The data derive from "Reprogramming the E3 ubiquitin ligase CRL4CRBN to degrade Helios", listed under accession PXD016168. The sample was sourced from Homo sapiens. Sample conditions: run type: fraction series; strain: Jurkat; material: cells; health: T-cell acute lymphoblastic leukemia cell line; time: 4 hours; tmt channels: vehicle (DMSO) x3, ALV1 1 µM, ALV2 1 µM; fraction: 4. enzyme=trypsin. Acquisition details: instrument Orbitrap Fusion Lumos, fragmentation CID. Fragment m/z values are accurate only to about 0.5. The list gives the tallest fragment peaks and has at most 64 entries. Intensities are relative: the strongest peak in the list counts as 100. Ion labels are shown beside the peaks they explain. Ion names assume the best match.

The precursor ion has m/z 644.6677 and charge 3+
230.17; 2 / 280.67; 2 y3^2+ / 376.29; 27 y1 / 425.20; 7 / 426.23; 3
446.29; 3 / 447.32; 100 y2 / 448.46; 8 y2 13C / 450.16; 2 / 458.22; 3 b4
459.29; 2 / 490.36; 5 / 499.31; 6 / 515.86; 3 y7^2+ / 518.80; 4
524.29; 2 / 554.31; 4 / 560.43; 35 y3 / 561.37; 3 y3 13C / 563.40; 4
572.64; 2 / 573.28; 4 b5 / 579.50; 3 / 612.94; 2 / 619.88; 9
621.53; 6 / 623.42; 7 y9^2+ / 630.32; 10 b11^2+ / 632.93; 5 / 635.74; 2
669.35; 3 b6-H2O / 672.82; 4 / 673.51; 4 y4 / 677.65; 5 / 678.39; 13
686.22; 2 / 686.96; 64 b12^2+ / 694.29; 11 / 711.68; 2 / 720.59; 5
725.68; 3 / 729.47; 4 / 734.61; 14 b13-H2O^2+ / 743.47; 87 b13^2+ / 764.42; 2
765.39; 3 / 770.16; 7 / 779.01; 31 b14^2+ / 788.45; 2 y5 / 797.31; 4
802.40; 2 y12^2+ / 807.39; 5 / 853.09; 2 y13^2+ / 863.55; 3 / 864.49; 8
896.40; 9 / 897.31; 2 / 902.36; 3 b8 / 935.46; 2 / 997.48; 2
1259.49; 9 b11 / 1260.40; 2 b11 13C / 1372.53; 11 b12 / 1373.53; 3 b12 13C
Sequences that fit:
- NLTEDNSQNQDLIAK[+229.1629] (almost certain)
Mods: a TMT 6/10/11-plex tag on K15 | Calculated monoisotopic mass: 1930.9799 Da | Precursor mass error: +0.7 ppm | Explained intensity: 73% | Bond coverage: 11 of 14 | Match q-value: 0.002 | Source protein: Ataxin-10 (ATXN10, Q9UBB4) | Protein positions: 424-438 | Taxon: Homo sapiens | Precursor neutral mass: 1930.981 Da | Order taken from the database: N1-L2, S7-Q8, N9-Q10